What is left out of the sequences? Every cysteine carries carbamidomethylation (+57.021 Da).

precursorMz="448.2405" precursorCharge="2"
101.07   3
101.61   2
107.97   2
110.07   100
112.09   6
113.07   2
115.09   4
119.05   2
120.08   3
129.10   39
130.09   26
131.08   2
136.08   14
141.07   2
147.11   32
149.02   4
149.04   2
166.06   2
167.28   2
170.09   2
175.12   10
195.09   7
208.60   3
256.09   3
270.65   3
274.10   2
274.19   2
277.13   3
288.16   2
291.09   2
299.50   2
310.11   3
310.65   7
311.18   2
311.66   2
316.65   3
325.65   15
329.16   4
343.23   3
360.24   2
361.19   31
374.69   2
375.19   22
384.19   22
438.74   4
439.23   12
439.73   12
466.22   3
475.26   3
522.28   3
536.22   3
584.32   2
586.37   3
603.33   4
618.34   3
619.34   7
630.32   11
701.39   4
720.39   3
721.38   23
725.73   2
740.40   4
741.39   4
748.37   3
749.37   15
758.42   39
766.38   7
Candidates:
#1 HGDRSPVK 99%
PTMs: none | Elemental formula: C37H62N14O12 | Calculated mass: 894.4672 Da | Share of listed intensity explained: 66% | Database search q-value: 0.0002 | Organism: Homo sapiens | Precursor neutral mass: 894.466 Da | Order taken from the database: none
Fragment assignments:
147.11,y1
343.23,y3
586.37,y5
701.39,y6
758.42,y7
195.09,b2
310.11,b3
466.22,b4
277.13,b5++
325.65,b6++
749.37,b7
375.19,b7++
129.10,y1-H2O
130.09,y1-NH3
740.40,y7-H2O
741.39,y7-NH3
536.22,b5-NH3
316.65,b6-H2O++
721.38,a7
439.23,parent-H2O++
439.73,parent-NH3++
329.16,internal GDR
110.07,imm H
112.09,imm R-NH3

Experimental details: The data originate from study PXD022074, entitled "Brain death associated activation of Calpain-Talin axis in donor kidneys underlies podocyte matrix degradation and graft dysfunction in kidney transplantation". In terms of species, the sample is from Homo sapiens. Conditions of this sample: run type: fraction series; material: kidney cortex biopsy, pooled; fraction: gel slice 12. The protease here was trypsin. Mass spectrometer: Q Exactive HF.